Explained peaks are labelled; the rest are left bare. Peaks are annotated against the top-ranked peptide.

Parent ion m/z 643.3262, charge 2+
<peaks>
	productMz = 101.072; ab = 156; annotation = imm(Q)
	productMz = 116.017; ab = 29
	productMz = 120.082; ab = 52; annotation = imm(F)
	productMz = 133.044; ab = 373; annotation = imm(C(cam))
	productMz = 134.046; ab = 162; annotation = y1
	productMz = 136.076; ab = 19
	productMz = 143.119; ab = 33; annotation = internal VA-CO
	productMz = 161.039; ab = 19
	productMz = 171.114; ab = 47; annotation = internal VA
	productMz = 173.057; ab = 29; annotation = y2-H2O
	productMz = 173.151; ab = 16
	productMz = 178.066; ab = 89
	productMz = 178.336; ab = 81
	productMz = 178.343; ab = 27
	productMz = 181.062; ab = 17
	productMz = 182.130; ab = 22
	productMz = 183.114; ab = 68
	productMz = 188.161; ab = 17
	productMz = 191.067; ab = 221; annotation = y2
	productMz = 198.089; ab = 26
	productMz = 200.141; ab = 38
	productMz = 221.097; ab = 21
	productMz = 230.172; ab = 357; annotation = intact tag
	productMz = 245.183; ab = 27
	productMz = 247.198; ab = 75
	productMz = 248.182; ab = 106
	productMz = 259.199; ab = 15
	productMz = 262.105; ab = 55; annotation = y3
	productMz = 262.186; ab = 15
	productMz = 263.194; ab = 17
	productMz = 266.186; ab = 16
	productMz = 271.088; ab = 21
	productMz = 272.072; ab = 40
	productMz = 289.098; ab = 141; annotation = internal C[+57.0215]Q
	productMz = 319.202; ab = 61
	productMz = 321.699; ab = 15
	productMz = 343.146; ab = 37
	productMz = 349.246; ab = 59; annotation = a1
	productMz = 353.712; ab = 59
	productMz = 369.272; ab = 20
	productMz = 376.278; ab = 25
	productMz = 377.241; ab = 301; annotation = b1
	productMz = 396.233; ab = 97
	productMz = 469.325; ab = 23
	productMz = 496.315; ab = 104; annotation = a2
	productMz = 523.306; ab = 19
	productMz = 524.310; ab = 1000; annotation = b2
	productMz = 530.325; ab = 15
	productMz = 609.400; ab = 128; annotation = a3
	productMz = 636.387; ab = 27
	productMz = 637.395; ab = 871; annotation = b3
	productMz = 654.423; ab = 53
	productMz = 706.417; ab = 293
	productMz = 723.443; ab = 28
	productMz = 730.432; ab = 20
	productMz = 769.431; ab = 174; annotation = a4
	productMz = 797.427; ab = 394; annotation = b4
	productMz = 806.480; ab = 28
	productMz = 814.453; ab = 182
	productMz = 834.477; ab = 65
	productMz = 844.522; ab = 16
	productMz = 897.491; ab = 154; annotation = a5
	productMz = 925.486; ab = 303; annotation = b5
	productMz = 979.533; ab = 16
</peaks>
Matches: {"[+229.1629]-FFLC[+57.0215]QVAGD": "confident, 99%"}
PTMs: a TMT 6/10/11-plex tag on the N-terminus and carbamidomethylation on C4
Molecular formula: C56[13C]4H89N12[15N]O16S
Calculated monoisotopic mass: 1284.6375 Da
Matched intensity: 73%
Bond coverage: 8 of 8
Peptide ends: one end was not made by the enzyme
Order taken from the database: none

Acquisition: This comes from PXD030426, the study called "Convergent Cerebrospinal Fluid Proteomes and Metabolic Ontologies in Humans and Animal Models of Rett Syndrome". Organisms in this study: Homo sapiens and Rattus norvegicus. Cleaved with trypsin. MS/MS on Orbitrap Fusion Lumos, fragmentation by HCD.